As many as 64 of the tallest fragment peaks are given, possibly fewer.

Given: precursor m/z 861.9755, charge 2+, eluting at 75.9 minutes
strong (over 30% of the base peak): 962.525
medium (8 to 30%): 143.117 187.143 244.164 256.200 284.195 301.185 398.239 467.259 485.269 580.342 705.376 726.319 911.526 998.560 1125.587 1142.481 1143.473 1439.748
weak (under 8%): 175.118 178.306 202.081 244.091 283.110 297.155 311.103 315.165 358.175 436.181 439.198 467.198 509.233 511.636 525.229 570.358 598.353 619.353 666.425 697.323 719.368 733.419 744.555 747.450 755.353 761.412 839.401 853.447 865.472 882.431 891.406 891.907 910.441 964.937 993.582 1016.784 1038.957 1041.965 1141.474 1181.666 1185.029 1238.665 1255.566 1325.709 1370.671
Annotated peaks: {"143.117": "a1", "202.081": "internal NS", "244.164": "y2", "256.200": "a2", "284.195": "b2", "297.155": "internal INS-H2O", "315.165": "internal INS", "358.175": "internal YPP", "398.239": "b3", "467.259": "b4-H2O", "485.269": "b4", "509.233": "internal PPGQE", "570.358": "a5", "580.342": "b5-H2O", "598.353": "b5", "733.419": "a6", "761.412": "b6", "865.472": "y8", "962.525": "y9", "1125.587": "y10", "1238.665": "y11", "1325.709": "y12", "1439.748": "y13"}
Top hit: [+57.0215]-LINSLYPPGQEPIPK 70%

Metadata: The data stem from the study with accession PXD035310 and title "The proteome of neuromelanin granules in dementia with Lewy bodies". This sample is of Homo sapiens origin. For digestion, trypsin was used. Instrument: Orbitrap Fusion Lumos, HCD.